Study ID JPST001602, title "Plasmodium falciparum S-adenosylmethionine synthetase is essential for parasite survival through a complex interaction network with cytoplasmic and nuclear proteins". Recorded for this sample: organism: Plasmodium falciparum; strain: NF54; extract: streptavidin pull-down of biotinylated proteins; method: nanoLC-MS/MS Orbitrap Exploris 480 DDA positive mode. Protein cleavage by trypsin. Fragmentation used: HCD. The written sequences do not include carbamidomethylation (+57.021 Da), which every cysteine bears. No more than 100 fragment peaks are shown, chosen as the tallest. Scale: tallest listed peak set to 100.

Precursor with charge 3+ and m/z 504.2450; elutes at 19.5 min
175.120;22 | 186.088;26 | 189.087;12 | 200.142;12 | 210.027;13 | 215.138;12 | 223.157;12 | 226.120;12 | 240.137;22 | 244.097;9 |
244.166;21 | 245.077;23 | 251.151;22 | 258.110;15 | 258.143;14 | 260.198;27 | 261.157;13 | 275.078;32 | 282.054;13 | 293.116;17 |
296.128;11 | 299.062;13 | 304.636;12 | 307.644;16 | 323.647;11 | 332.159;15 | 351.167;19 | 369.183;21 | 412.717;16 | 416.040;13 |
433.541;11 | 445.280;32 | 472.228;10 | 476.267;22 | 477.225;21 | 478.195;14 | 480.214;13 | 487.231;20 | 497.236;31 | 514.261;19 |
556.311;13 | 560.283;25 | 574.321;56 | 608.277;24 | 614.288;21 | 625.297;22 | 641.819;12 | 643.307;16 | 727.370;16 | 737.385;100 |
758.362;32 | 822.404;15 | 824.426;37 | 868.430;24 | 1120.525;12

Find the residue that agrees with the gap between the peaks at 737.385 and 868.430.
They sit 131.045 apart, and that matches methionine (M) (residue mass 131.040).

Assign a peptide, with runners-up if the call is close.
EKEQQMYENALK - firm

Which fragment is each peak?
240.14  b2-H2O
258.14  b2
260.20  y2
369.18  b3-H2O
445.28  y4
478.20  internal YENA
497.24  b4-H2O
514.26  internal KEQQ
556.31  y5-H2O
574.32  y5
625.30  b5-H2O
643.31  b5
737.39  y6
868.43  y7
Probable second peptide in the scan: TKDELTPLHCAAR/3 at m/z 504.59, with y1 175.12, y4 477.23, y5 614.29, y6 727.37, y7 824.43